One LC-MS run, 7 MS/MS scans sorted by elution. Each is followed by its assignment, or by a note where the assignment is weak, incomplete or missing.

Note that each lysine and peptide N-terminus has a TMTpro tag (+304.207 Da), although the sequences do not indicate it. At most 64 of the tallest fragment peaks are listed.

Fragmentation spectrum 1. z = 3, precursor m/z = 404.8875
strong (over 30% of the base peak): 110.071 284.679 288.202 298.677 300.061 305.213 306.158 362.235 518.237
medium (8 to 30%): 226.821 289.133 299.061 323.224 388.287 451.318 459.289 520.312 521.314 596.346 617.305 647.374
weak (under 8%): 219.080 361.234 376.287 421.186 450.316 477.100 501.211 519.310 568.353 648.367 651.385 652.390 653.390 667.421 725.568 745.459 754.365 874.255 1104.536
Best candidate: GPHVPN[Deamidated]MR, 99%
PTMs: deamidation on N6
Observed mass: 1211.641 Da
What each peak is: [(306.158, "y(2)"), (421.186, "y(3)"), (518.237, "y(4)"), (617.305, "y(5)"), (754.365, "y(6)"), (362.235, "b(1)"), (459.289, "b(2)"), (596.346, "b(3)"), (298.677, "b(3)++"), (289.133, "y(2)-NH3"), (501.211, "y(4)-NH3"), (568.353, "a(3)"), (110.071, "Imm-H"), (305.213, "tag ion")]

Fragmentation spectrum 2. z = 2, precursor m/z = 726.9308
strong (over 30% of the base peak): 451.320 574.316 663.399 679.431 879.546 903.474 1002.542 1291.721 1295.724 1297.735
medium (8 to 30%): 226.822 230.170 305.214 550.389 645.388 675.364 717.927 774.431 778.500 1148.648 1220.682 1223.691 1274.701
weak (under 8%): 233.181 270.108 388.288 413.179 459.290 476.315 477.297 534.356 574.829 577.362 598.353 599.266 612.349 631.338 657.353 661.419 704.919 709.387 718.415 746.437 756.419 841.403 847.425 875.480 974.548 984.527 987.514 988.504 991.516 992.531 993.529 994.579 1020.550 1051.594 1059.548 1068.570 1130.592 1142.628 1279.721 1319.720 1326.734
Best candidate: PGDTVEVK, 99%
PTMs: only the fixed ones
Observed mass: 1451.847 Da
What each peak is: [(451.320, "y(1)"), (550.389, "y(2)"), (679.431, "y(3)"), (778.500, "y(4)"), (879.546, "y(5)"), (994.579, "y(6)"), (1051.594, "y(7)"), (459.290, "b(2)"), (574.316, "b(3)"), (675.364, "b(4)"), (774.431, "b(5)"), (903.474, "b(6)"), (1002.542, "b(7)"), (661.419, "y(3)-H2O"), (657.353, "b(4)-H2O"), (756.419, "b(5)-H2O"), (984.527, "b(7)-H2O"), (746.437, "a(5)"), (875.480, "a(6)"), (974.548, "a(7)"), (717.927, "prec-H2O++"), (718.415, "prec-NH3++"), (305.214, "tag ion")]

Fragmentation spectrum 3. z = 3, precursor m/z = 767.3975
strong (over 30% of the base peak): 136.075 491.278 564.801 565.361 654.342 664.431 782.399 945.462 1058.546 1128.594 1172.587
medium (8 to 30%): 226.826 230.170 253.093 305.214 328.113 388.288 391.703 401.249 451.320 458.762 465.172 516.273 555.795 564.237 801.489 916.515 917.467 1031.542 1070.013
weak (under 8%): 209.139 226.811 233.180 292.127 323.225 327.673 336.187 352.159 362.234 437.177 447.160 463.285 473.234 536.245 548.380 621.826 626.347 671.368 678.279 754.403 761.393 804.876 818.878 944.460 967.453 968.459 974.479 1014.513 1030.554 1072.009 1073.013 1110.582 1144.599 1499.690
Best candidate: GEYQYLNPN[Deamidated]DHVNK, 99%
PTMs: deamidation on N9
Observed mass: 2299.171 Da
What each peak is: [(451.320, "y(1)"), (565.361, "y(2)"), (664.431, "y(3)"), (801.489, "y(4)"), (401.249, "y(4)++"), (916.515, "y(5)"), (458.762, "y(5)++"), (1031.542, "y(6)"), (516.273, "y(6)++"), (1128.594, "y(7)"), (564.801, "y(7)++"), (621.826, "y(8)++"), (362.234, "b(1)"), (491.278, "b(2)"), (654.342, "b(3)"), (782.399, "b(4)"), (945.462, "b(5)"), (1058.546, "b(6)"), (1172.587, "b(7)"), (1499.690, "b(10)"), (818.878, "b(11)++"), (1014.513, "y(6)-NH3"), (1110.582, "y(7)-H2O"), (555.795, "y(7)-H2O++"), (463.285, "a(2)"), (626.347, "a(3)"), (754.403, "a(4)"), (917.467, "a(5)"), (1030.554, "a(6)"), (1144.599, "a(7)"), (761.393, "prec-H2O+++"), (253.093, "int DH"), (292.127, "int YQ"), (328.113, "int PN[Deamidated]D"), (352.159, "int DHV"), (465.172, "int PN[Deamidated]DH"), (564.237, "int PN[Deamidated]DHV"), (678.279, "int PN[Deamidated]DHVN"), (136.075, "Imm-Y"), (305.214, "tag ion")]

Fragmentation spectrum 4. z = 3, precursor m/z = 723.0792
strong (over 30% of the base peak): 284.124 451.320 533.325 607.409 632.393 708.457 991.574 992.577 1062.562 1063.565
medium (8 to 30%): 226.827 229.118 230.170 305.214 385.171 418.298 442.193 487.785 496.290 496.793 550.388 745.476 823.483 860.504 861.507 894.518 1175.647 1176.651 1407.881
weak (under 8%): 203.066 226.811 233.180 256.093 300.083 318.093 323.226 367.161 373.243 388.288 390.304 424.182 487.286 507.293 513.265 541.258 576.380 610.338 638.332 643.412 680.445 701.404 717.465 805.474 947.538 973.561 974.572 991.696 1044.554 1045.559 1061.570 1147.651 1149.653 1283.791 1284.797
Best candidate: IDVLDSDIPADTGVK selected as M+1, 99%
PTMs: only the fixed ones
Observed mass: 2166.216 Da (M+1 peak)
What each peak is: [(451.320, "y(1)"), (550.388, "y(2)"), (607.409, "y(3)"), (708.457, "y(4)"), (823.483, "y(5)"), (894.518, "y(6)"), (991.574, "y(7)"), (496.290, "y(7)++"), (418.298, "b(1)"), (533.325, "b(2)"), (632.393, "b(3)"), (745.476, "b(4)"), (860.504, "b(5)"), (947.538, "b(6)"), (1062.562, "b(7)"), (1175.647, "b(8)"), (805.474, "y(5)-H2O"), (973.561, "y(7)-H2O"), (487.286, "y(7)-H2O++"), (1044.554, "b(7)-H2O"), (390.304, "a(1)"), (1147.651, "a(8)"), (203.066, "int DS"), (229.118, "int LD"), (284.124, "int PAD"), (300.083, "int DSD-H2O"), (318.093, "int DSD"), (385.171, "int PADT"), (442.193, "int PADTG"), (541.258, "int PADTGV"), (305.214, "tag ion"), (487.785, "y(7)-H2O++ 13C"), (496.793, "y(7)++ 13C"), (861.507, "b(5) 13C"), (974.572, "y(7)-H2O 13C"), (992.577, "y(7) 13C"), (1045.559, "b(7)-H2O 13C"), (1063.565, "b(7) 13C"), (1176.651, "b(8) 13C")]

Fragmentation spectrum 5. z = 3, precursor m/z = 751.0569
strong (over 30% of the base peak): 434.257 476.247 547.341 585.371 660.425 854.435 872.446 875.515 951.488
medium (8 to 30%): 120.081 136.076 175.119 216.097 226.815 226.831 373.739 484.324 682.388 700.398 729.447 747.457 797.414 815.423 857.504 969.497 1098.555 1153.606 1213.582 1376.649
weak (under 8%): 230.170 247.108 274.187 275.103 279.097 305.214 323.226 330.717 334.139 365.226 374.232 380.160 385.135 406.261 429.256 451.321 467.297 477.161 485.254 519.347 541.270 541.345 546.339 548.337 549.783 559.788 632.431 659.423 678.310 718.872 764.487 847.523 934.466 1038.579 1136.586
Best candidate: ELLSQYDFPGD[Dehydrated]DTPIVR, 55%; alternatively ELLSQYDFPGDD[Dehydrated]TPIVR, 10%; alternatively something unlisted, 35%
Positional isomers that this scan does not fully resolve.
Observed mass: 2250.149 Da
What each peak is, taking the likeliest candidate: [(175.119, "y(1)"), (274.187, "y(2)"), (484.324, "y(4)"), (585.371, "y(5)"), (700.398, "y(6)"), (797.414, "y(7)"), (854.435, "y(8)"), (951.488, "y(9)"), (476.247, "y(9)++"), (1098.555, "y(10)"), (549.783, "y(10)++"), (1213.582, "y(11)"), (1376.649, "y(12)"), (434.257, "b(1)"), (547.341, "b(2)"), (660.425, "b(3)"), (747.457, "b(4)"), (875.515, "b(5)"), (1038.579, "b(6)"), (1153.606, "b(7)"), (467.297, "y(4)-NH3"), (682.388, "y(6)-H2O"), (934.466, "y(9)-NH3"), (541.270, "y(10)-NH3++"), (729.447, "b(4)-H2O"), (857.504, "b(5)-H2O"), (1136.586, "b(7)-NH3"), (406.261, "a(1)"), (519.347, "a(2)"), (632.431, "a(3)"), (847.523, "a(5)"), (216.097, "int SQ"), (279.097, "int YD"), (120.081, "Imm-F"), (136.076, "Imm-Y"), (305.214, "tag ion")]

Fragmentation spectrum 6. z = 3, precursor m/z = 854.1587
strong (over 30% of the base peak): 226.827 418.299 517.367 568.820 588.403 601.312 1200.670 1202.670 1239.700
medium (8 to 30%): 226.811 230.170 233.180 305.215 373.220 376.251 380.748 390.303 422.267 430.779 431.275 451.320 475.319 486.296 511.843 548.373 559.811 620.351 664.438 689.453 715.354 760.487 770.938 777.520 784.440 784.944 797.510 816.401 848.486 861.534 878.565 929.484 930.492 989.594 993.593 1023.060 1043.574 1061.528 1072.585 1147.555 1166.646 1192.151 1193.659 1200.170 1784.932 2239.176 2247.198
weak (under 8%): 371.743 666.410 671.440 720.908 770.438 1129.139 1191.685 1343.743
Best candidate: unassigned
Observed mass: 2559.454 Da

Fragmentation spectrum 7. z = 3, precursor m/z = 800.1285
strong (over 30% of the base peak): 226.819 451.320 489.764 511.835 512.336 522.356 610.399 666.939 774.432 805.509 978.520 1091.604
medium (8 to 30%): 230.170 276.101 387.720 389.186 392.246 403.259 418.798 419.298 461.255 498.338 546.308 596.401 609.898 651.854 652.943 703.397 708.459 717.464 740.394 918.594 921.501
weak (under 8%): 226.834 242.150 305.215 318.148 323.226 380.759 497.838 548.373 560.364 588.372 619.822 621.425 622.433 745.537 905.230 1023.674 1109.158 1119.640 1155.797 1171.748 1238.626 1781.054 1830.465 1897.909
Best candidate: SPVDAFGLM[Oxidation]QLLPSVAK selected as M+1, 99%
PTMs: oxidation on M9
Organism: Bdellovibrio bacteriovorus
Observed mass: 2397.364 Da (M+1 peak)
What each peak is: [(451.320, "y(1)"), (522.356, "y(2)"), (621.425, "y(3)"), (708.459, "y(4)"), (805.509, "y(5)"), (403.259, "y(5)++"), (918.594, "y(6)"), (392.246, "b(1)"), (588.372, "b(3)"), (703.397, "b(4)"), (774.432, "b(5)"), (921.501, "b(6)"), (978.520, "b(7)"), (1091.604, "b(8)"), (242.150, "int QL"), (276.101, "int M[Oxidation]Q"), (318.148, "int GLM[Oxidation]"), (389.186, "int LM[Oxidation]Q"), (305.215, "tag ion"), (622.433, "y(3) 13C")]

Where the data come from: Enzyme: trypsin. Instrument for these spectra: Orbitrap Fusion Lumos.